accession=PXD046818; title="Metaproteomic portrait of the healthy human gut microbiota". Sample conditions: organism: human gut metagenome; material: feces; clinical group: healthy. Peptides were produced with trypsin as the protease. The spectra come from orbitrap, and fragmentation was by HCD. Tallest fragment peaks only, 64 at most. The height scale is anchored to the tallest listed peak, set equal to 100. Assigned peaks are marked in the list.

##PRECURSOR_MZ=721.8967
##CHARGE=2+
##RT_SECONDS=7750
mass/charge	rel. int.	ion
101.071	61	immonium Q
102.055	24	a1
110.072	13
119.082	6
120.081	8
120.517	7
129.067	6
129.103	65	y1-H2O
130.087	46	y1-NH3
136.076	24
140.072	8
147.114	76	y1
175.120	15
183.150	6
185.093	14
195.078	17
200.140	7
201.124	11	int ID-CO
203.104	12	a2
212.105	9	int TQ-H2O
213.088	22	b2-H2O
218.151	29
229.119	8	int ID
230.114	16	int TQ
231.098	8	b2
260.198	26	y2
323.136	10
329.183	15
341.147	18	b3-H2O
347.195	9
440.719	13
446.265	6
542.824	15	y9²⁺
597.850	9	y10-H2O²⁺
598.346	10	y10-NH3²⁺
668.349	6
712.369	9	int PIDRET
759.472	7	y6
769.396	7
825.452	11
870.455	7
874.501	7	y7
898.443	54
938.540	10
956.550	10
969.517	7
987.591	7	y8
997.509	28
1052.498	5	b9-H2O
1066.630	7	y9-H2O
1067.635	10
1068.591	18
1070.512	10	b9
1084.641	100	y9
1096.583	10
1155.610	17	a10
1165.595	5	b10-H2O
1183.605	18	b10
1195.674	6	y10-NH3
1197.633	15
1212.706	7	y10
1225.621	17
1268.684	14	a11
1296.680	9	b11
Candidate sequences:
#1 ETQPIDRETLLK - almost certain, 99%
Mods: none; Calculated monoisotopic mass: 1441.7777 Da; Precursor error: +0.8 ppm; Bonds covered: 8 of 11; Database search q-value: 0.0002